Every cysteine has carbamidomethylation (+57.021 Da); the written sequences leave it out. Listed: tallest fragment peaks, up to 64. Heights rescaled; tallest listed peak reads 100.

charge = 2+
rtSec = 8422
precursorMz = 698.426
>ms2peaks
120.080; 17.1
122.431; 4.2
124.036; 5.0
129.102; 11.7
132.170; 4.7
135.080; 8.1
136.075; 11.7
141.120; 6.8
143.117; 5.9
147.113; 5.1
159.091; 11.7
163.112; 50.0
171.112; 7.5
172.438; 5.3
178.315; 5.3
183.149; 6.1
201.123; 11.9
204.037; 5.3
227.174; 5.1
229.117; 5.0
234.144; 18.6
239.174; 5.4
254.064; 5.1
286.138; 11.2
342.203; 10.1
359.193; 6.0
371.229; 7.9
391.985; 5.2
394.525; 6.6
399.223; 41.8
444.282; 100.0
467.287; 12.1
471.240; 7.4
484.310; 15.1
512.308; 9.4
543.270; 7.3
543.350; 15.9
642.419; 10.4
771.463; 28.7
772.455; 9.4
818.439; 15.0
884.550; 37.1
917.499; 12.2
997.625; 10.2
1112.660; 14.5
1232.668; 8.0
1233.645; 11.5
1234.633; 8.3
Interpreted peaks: y4+ = 444.282 | b4+ = 399.223 | y8+ = 884.550 | y7+ = 771.463 | y2+ = 234.144 | y5+ = 543.350 | a5+ = 484.310 | y10+ = 1112.660 | IS internal = 201.123 | y1-H2O+ = 129.102 | GLD internal = 286.138 | y6+ = 642.419 | y9+ = 997.625 | LDI internal = 342.203 | b5+ = 512.308 | a4+ = 371.229 | b2+ = 171.112 | a2+ = 143.117 | IL internal = 227.174 | y1+ = 147.113 | LD internal = 229.117
Candidates, best first:
- LGLDILEVVPISK | 0.99
Formula: C65H114N14O19 | Share of listed intensity explained: 59% | Backbone bonds with an ion: 10 of 12 | Protein: Probable ATP-dependent RNA helicase DHX40 (DHX40, Q8IX18) | Location: 375-387 | Precursor neutral mass: 1394.837 Da | Order taken from the database: L1-G2, P10-I11

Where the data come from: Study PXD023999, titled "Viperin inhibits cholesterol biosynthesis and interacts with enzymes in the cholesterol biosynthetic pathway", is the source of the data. Sample: Homo sapiens. Sample details: strain: HEK293T; material: cells; genotype: 3x-FLAG empty vector; treatment: anti-FLAG pull-down; extract: anti-FLAG immunoprecipitation. Digestion: trypsin. The peptide ions were fragmented by HCD; the mass spectrometer was Orbitrap Fusion.